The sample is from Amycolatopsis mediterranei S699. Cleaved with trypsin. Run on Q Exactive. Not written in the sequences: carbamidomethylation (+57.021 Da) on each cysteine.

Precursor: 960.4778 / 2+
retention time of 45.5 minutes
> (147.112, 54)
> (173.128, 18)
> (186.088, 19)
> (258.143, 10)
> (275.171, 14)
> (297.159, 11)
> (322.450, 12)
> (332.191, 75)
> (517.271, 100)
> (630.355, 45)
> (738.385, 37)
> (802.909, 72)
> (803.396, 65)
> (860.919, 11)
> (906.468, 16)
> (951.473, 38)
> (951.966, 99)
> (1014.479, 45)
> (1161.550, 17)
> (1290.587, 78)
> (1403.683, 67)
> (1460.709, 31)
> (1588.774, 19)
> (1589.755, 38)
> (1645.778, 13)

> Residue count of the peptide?
Residues: 17.

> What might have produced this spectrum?
SLDEGQRVEFEIGQGQK
How sure: near certain, 99%

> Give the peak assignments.
y1 (147.11); a2 (173.13); int. GQ (186.09); y2-NH3 (258.14); y2 (275.17); y3 (332.19); y5 (517.27); y6 (630.36); y13^2 (738.39); y14^2 (802.91); y8 (906.47); prec-H2O^2 (951.47); prec-NH3^2 (951.97); b9 (1014.48); b10 (1161.55); b11 (1290.59); b12 (1403.68); b13 (1460.71); b14 (1588.77); b15 (1645.78)

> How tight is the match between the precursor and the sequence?
The error is +1.3 ppm, given a calculated m/z of 960.4765.

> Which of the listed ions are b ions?
b9, b10, b11, b12, b13, b14 and b15.